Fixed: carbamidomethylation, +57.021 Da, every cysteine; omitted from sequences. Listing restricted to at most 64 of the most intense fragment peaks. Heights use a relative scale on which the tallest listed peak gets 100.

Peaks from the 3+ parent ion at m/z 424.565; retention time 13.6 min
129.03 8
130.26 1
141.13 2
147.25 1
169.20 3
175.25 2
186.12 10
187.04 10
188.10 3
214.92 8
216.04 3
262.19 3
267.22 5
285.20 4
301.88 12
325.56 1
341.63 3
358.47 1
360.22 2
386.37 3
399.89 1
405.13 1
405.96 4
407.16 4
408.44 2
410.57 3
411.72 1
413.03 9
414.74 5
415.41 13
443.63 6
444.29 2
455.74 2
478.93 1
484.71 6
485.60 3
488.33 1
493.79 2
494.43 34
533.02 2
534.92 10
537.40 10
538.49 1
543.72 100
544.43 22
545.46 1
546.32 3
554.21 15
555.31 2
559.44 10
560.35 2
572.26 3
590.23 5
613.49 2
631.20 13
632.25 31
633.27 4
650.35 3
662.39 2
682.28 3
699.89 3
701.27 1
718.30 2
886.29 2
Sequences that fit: {"GKVTGFKEYSR": "near certain"}
Modified residues: none
Theoretical neutral mass: 1270.6670 Da
Cleavages seen: 7 of 10
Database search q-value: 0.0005
Protein: Glutamate synthase (NADH) small subunit (C8U37_10540, A0A2T5IMU9)
Protein's organism: Trichococcus patagoniensis
Peak assignments: [(175.25, "y1"), (262.19, "y2"), (554.21, "y4"), (682.28, "y5"), (341.63, "y5²⁺"), (443.63, "y7²⁺"), (494.43, "y8²⁺"), (543.72, "y9²⁺"), (186.12, "b2"), (285.20, "b3"), (386.37, "b4"), (590.23, "b6"), (534.92, "y9-H2O²⁺"), (267.22, "b3-H2O"), (415.41, "y6²⁺ or b8-H2O²⁺"), (555.31, "y4+i")]

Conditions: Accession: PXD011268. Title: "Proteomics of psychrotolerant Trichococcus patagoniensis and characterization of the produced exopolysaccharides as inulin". The sample derives from Trichococcus patagoniensis. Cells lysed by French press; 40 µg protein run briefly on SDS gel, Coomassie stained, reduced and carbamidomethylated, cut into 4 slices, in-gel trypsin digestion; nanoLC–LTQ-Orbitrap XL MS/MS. The sample was digested using trypsin. Fragmented using CID. Fragment tolerance: 0.5 m/z.